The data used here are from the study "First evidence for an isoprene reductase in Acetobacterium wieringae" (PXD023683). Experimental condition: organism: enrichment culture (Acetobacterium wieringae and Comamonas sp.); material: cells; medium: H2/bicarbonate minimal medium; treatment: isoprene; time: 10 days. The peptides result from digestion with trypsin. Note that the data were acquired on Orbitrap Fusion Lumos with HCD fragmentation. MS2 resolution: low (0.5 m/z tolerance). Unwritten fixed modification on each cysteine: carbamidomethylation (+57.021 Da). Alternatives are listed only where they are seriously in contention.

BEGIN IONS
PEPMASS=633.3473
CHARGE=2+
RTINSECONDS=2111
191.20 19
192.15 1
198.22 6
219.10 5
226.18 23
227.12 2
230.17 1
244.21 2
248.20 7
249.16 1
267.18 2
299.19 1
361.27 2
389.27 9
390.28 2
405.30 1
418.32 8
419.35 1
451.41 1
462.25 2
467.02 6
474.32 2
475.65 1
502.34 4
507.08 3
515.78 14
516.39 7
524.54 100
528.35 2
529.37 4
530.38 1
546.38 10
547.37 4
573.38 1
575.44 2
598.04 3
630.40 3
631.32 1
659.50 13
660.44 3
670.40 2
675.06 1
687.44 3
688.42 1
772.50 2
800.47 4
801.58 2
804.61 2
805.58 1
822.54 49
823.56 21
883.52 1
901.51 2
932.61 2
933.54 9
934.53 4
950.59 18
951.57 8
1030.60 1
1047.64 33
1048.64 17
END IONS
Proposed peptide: AFPQYIQGLTK (prob. 99%)
Modifications: none
Error: -1.2 ppm
Bond coverage: 8 of 10
Peak identities: 248.20 = y2 +TK | 418.32 = y4 +GL | 546.38 = y5 +Q | 659.50 = y6 +I | 822.54 = y7 +Y | 950.59 = y8 +Q | 1047.64 = y9 +P | 524.54 = y9²⁺ | 598.04 = y10²⁺ +F | 219.10 = b2 +AF | 528.35 = y5-H2O | 529.37 = y5-NH3 | 933.54 = y8-NH3 | 191.20 = a2 | 419.35 = y4 13C | 530.38 = y5-NH3 13C | 547.37 = y5 13C | 660.44 = y6 13C | 823.56 = y7 13C | 934.53 = y8-NH3 13C | 951.57 = y8 13C | 1048.64 = y9 13C